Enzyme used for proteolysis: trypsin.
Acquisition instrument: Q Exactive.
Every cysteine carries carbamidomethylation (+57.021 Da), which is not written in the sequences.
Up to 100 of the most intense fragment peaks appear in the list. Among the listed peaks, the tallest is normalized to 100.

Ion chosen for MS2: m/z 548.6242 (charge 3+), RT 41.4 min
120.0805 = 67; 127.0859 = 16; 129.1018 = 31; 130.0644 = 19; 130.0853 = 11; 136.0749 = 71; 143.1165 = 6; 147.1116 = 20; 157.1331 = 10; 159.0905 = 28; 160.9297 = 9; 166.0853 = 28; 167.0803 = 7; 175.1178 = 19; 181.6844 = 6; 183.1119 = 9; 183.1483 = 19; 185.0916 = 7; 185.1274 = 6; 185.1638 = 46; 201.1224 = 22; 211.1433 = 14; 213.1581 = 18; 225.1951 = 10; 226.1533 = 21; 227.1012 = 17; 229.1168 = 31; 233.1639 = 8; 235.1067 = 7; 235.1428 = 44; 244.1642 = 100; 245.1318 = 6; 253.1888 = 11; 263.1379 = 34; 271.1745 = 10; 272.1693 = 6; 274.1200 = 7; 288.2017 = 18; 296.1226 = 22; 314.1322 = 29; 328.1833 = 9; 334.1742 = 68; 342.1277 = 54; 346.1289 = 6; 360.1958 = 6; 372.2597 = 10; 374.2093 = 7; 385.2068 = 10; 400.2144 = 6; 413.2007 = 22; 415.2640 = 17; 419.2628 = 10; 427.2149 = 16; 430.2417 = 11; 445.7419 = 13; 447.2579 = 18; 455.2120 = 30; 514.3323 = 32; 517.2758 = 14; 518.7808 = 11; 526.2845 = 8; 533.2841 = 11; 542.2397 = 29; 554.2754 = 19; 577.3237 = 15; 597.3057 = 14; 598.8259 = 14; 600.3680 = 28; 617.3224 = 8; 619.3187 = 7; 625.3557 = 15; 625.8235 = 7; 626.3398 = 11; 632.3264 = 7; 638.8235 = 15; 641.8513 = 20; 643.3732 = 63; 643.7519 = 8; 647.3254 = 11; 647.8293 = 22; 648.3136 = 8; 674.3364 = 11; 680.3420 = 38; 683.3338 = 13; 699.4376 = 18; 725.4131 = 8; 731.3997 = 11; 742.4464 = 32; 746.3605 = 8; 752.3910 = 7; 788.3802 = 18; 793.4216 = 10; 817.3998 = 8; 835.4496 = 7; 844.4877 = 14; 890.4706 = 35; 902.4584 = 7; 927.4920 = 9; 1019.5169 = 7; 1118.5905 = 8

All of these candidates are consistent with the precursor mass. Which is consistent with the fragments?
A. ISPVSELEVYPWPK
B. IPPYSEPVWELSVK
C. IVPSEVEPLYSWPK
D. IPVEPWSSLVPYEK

The answer is C, IVPSEVEPLYSWPK. Compare the matched b and y ions: 4 for A, 2 for B, 13 for C and 3 for D.

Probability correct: 0.90
Peak labels:
129.1018 → y1-H2O
130.0853 → y1-NH3
136.0749 → Imm-Y
147.1116 → y1
159.0905 → Imm-W
185.1638 → a2
213.1581 → b2
226.1533 → y2-H2O
244.1642 → y2
296.1226 → int. PSE-H2O
314.1322 → int. PSE
374.2093 → int. PLY
413.2007 → int. VPSE
430.2417 → y3
445.7419 → y7²⁺
455.2120 → int. EVEP
517.2758 → y4
526.2845 → b5
542.2397 → int. PSEVE
625.3557 → b6
680.3420 → y5
793.4216 → y6
890.4706 → y7
1019.5169 → y8
1118.5905 → y9